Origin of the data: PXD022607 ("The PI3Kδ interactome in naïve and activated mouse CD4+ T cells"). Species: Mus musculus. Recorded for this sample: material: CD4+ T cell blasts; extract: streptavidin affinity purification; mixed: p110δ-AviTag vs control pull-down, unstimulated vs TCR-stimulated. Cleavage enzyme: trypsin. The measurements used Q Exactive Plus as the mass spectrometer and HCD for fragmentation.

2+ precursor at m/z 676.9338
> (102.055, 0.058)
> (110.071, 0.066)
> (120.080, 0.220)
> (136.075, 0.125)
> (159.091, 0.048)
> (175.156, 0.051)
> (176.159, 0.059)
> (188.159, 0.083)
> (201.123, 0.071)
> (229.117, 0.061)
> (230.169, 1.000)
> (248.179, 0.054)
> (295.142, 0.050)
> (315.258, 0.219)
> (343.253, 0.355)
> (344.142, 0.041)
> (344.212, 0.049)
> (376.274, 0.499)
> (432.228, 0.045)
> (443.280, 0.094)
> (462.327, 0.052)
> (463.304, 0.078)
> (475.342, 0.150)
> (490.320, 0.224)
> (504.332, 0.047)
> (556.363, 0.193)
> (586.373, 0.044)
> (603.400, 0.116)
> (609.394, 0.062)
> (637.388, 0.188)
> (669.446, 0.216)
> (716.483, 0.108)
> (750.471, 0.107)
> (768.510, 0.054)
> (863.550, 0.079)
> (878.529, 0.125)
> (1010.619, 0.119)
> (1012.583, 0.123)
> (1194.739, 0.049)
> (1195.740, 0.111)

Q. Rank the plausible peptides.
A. [TMT6plex]-LFFLQVK[TMT6plex] (99%)

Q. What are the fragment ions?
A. 120.080 = imm F | 230.169 = whole tag | 295.142 = internal FF | 315.258 = a_1 | 343.253 = b_1 | 376.274 = y_1 | 462.327 = a_2 | 475.342 = y_2 | 490.320 = b_2 | 586.373 = y_3-NH3 | 603.400 = y_3 | 609.394 = a_3 | 637.388 = b_3 | 716.483 = y_4 | 750.471 = b_4 | 863.550 = y_5 | 878.529 = b_5 | 1010.619 = y_6